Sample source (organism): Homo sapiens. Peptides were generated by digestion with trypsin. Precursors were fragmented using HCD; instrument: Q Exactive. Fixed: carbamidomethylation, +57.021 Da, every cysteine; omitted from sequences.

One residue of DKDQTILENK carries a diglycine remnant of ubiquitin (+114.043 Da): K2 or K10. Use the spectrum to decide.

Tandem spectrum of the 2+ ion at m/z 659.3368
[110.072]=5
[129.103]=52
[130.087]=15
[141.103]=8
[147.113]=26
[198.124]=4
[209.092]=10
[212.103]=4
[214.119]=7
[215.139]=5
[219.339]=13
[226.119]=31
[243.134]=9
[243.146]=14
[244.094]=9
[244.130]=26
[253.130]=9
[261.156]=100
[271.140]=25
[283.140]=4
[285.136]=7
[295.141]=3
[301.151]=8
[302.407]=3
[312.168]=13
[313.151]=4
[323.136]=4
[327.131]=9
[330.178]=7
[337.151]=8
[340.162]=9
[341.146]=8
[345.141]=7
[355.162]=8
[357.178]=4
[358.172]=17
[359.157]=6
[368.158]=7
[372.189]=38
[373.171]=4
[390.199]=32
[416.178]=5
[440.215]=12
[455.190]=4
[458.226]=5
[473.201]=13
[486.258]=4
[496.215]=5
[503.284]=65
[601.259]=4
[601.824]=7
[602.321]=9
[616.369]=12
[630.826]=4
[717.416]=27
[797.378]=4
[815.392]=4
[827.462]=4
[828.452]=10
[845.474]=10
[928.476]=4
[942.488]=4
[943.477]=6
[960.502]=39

The location is K2: DK[GG]DQTILENK. Modification at K2 explains y3 at 390.199, y4 at 503.284 and y8 at 960.502; modification at K10 does not.

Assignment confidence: high
Fragment annotation:
| m/z | ion |
|---|---|
| 261.156 | y2 |
| 503.284 | y4 |
| 129.103 | y1-H2O |
| 960.502 | y8 |
| 372.189 | y3-H2O |
| 390.199 | y3 |
| 717.416 | y6 |
| 244.130 | y2-NH3 |
| 147.113 | y1 |
| 358.172 | b2 |
| 130.087 | y1-NH3 |
| 243.146 | y2-H2O |
| 473.201 | b3 |
| 616.369 | y5 |
| 828.452 | y7-NH3 |
| 845.474 | y7 |
| 340.162 | b2-H2O |
| 602.321 | y9^2+ iso1 |
| 327.131 | DQT-H2O internal |
| 243.134 | LE internal |
| 244.094 | DQ internal |
| 341.146 | b2-NH3 |
| 345.141 | DQT internal |
| 601.824 | y9^2+ |
| 330.178 | a2 |
| 943.477 | y8-NH3 |
| 458.226 | DQTI internal |
| 215.139 | TI internal |
| 486.258 | y4-NH3 |
| 797.378 | b6-H2O |
| 827.462 | y7-H2O |
| 455.190 | b3-H2O |
| 815.392 | b6 |
| 942.488 | y8-H2O |
| 373.171 | y3-NH3 |
| 357.178 | LEN internal |
| 601.259 | b4 |
| 928.476 | b7 |